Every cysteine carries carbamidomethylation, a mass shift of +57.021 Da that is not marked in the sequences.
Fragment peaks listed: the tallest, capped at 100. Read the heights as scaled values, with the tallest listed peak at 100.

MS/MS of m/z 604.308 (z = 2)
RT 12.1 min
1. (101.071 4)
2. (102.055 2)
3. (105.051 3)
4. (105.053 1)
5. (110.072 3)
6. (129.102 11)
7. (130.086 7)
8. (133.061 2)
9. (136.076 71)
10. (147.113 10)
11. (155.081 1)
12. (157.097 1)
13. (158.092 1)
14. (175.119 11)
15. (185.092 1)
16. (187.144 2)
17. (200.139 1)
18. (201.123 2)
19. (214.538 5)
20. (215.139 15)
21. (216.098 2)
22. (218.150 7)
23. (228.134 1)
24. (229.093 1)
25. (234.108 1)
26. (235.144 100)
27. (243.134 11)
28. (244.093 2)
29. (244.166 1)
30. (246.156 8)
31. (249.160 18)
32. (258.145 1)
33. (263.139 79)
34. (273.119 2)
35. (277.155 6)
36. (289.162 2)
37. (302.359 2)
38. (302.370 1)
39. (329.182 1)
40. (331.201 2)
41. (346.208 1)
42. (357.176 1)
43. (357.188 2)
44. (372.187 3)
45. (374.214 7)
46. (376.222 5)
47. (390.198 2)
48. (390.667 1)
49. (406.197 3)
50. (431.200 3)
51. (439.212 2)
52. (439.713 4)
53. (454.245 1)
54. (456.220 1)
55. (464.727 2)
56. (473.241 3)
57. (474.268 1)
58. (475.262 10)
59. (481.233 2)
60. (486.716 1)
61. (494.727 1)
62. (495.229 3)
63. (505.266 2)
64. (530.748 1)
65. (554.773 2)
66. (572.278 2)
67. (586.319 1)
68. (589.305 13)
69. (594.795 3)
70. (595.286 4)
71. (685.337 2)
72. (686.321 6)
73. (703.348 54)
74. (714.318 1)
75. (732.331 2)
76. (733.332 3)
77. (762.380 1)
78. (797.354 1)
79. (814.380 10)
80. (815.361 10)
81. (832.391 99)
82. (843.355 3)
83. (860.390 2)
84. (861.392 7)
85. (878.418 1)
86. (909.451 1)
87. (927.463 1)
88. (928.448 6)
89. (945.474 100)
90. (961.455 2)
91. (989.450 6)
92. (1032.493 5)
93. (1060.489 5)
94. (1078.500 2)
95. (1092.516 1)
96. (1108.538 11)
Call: VYIENNTQAR
ID confidence: confident
PTMs: none | Intensity explained: 82% | Bonds covered: 9 of 9 | From protein: Succinate--CoA ligase [ADP-forming] subunit alpha (sucD, A0A2S6F617) | Protein positions: 110-119 | Organism: Legionella pneumophila | Order not fixed by the main ion series: none
Assignments:
immonium Q 101.071
immonium E 102.055
immonium Y 136.076
y1-17 158.092
y1 175.119
int(IE-28) 215.139
int(NT) 216.098
int(NN) 229.093
a2 235.144
int(IE) 243.134
int(EN) 244.093
y2 246.156
int(YI-28) 249.160
b2 263.139
int(YI) 277.155
int(IEN) 357.176
y3-17 357.188
y3 374.214
b3 376.222
int(YIE) 406.197
y8-17^2+ 464.727
y8^2+ 473.241
y4 475.262
b4 505.266
y9^2+ 554.773
y5-17 572.278
y5 589.305
y6-18 685.337
y6-17 686.321
y6 703.348
y7-18 814.380
y7-17 815.361
y7 832.391
y8-18 927.463
y8-17 928.448
y8 945.474
y9 1108.538

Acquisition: Sampled organism(s): Legionella pneumophila. Protease for the digest: trypsin. Spectra were acquired by HCD fragmentation; the instrument was Q Exactive.